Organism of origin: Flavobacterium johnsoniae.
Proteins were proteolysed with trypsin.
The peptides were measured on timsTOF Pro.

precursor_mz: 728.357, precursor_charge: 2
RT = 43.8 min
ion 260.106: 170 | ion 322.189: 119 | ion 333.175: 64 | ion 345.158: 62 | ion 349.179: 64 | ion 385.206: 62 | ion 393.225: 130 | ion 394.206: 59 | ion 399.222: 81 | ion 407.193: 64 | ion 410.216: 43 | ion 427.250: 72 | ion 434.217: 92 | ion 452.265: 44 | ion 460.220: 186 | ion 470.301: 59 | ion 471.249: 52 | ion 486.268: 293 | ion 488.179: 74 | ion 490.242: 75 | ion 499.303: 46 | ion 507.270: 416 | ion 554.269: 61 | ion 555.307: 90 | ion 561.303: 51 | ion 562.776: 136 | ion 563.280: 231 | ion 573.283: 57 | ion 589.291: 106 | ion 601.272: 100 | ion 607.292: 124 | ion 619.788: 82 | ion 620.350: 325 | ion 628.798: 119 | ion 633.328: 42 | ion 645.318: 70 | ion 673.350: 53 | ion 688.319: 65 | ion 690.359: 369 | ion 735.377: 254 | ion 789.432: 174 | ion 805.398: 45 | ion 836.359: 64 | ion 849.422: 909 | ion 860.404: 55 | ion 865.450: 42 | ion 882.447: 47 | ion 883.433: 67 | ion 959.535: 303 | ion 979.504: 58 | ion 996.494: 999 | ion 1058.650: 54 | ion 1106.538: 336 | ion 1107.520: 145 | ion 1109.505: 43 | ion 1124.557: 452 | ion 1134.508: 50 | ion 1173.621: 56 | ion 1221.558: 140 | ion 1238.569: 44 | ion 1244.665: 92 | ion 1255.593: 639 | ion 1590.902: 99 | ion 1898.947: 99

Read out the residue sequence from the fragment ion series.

The precursor ion (m/z 728.357, charge 2+) has a neutral mass of 1454.699 Da.

y series read C-terminus first; origin at water plus a proton (19.018):
y2 322.189: +303.171 = perhaps F + R (order unknown)
y3 393.225: +71.036 = A
y4 507.270: +114.045 = N
y5 620.350: +113.080 = L/I
y6 735.377: +115.027 = D
y7 849.422: +114.045 = N
y8 996.494: +147.072 = F
y9 1124.557: +128.063 = Q
y10 1255.593: +131.036 = M
Remainder from the last y ion to MH+: 200.11 = perhaps L/I + S, or T + V (order unknown)

We read the b series from the N-terminus, starting from a proton (1.007):
b 460.220: +459.213 = a gap (residues unknown)
b 607.292: +147.072 = F
b 836.359: +229.067 = perhaps D + N (order unknown)
b 1134.508: +298.149 = a gap (residues unknown)
The whole peptide (MH+ - H2O) lies 303.19 above the last b ion, matching perhaps F + R (order unknown)

Sequence with mass gaps: [200.11]MQFNDLNA[303.171]. Any L could be I.

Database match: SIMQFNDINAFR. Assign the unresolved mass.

SI accounts for the 200.11 gap (calc. 200.116).
FR accounts for the 303.171 gap (calc. 303.170).
Total: 1454.698 Da calculated, 1454.699 Da from the precursor.

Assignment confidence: 0.99
Ion assignments: 260.106 [int. MQ], 322.189 [y2], 393.225 [y3], 460.220 [b4], 490.242 [y4-NH3], 507.270 [y4], 554.269 [y9-NH3^2], 562.776 [y9^2], 589.291 [b5-H2O], 607.292 [b5], 619.788 [y10-NH3^2], 620.350 [y5], 735.377 [y6], 836.359 [b7], 849.422 [y7], 996.494 [y8], 1106.538 [y9-H2O], 1107.520 [y9-NH3], 1124.557 [y9], 1134.508 [b10], 1238.569 [y10-NH3], 1255.593 [y10]
Another precursor seems to contribute: VLADVGLVGFPNAGK (2+, m/z 728.91): 399.222 [b4], 486.268 [y5], 690.359 [y7], 959.535 [y10], 1173.621 [y12], 1244.665 [y13]